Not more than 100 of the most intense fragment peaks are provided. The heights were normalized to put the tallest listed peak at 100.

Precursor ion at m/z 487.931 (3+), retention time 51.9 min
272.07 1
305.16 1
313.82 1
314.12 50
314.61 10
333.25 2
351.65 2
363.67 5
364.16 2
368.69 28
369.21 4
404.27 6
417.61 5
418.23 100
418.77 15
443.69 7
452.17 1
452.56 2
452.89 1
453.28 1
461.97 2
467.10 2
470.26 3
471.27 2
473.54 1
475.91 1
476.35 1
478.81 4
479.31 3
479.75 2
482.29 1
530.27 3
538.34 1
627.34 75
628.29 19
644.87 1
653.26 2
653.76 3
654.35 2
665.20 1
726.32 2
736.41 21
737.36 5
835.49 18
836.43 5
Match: [+304.2071]-SC[+57.0215]LAVPGSNPR
Certainty: near certain
Chemical formula: C55[13C]7H105N17[15N]2O19S
Monoisotopic mass: 1460.7730 Da
Bond coverage: 3 of 10
Order not shown by the fragments: S1-A4, G7-R11
Ion assignments: 314.12 y6++ | 363.67 y7++ | 368.69 b4++ | 369.21 y3-NH3+ | 418.23 b5++ | 530.27 y5+ | 627.34 y6+ | 628.29 y6+ isotope | 726.32 y7+ | 736.41 b4+ | 737.36 b4+ isotope | 835.49 b5+ | 836.43 b5+ isotope

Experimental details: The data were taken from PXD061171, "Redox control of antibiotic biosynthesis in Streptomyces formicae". Sample source (organism): Streptomyces formicae. Sample details: material: whole-cell biomass; medium: SFM agar; time: 5 days growth. Protein digestion was performed with trypsin. The measurements used Orbitrap Eclipse as the mass spectrometer and CID for fragmentation. Fragment masses are of low resolution, good to about 0.5 m/z.